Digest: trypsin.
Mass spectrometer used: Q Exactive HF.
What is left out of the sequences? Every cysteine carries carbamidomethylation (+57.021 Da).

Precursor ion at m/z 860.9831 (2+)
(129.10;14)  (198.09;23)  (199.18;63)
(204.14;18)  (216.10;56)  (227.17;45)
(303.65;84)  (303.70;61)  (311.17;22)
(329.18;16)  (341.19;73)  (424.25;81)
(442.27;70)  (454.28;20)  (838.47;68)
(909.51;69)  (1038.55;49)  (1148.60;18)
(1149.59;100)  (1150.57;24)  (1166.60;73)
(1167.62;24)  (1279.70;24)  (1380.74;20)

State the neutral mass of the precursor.
M = (m/z − 1.00728) × 2 = 1719.952 Da.

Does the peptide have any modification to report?
No, none to report.

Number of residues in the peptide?
The peptide is 16 residues long.

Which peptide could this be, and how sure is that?
LINTIQEAGVEVIHGK
Confidence in the match: very high, 99%

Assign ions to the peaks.
204.14 y2+, 341.19 y3+, 454.28 y4+, 838.47 y8+, 909.51 y9+, 1038.55 y10+, 1166.60 y11+, 1279.70 y12+, 1380.74 y13+, 227.17 b2+, 442.27 b4+, 129.10 y1-H2O+, 1148.60 y11-H2O+, 1149.59 y11-NH3+, 424.25 b4-H2O+, 199.18 a2+, 198.09 internal NT-H2O, 216.10 internal NT, 311.17 internal INT-H2O, 329.18 internal INT

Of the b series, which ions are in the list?
b2 and b4.

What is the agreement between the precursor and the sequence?
The computed m/z is 860.9832; the error is therefore -0.2 ppm.